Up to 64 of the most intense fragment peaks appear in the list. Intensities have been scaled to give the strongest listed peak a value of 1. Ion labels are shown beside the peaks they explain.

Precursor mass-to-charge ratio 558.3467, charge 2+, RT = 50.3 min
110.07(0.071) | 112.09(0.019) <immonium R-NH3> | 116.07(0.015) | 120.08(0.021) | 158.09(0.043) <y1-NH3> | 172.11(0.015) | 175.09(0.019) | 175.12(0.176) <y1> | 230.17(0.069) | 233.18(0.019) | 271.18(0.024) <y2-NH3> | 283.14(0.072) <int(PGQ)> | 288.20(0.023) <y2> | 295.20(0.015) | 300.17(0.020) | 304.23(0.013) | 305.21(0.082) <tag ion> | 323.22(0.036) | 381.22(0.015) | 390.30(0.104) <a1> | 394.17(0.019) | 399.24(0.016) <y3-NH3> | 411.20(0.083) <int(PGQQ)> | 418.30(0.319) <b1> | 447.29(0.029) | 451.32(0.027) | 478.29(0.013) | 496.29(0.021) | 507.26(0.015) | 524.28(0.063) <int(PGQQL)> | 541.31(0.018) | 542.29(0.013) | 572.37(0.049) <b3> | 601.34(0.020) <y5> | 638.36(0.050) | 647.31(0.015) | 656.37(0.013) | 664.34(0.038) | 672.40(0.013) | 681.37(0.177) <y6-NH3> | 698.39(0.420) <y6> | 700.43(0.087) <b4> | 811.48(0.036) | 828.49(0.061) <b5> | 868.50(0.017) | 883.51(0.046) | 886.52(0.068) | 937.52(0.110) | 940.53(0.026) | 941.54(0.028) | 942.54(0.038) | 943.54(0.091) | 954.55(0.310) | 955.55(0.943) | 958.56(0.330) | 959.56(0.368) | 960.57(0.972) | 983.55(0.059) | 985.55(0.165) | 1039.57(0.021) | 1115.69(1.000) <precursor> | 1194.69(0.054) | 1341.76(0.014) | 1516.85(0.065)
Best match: (+304.21)-LPGQQLR
Assignment confidence: confident
Lower-ranked matches: none found
Modifications: a TMTpro tag on the N-terminus; Chemical formula: C43[13C]7H87N13[15N]2O13; Precursor mass error: +0.5 ppm; Share of listed intensity explained: 39%; Bonds covered: 6 of 6; Source protein: Sorting nexin-17 (Snx17, Q6AYS6); Location: 303-309; Species: Rattus norvegicus

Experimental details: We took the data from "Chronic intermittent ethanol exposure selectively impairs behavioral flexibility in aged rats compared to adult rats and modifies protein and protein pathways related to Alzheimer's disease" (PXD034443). The sample analysed here came from Rattus norvegicus. Experimental condition: material: hippocampus; time: young adult (8 weeks old at start); tmt mix: ethanol gavage and water gavage rats; fraction: 8. Digested with trypsin. Spectra were acquired on Q Exactive HF.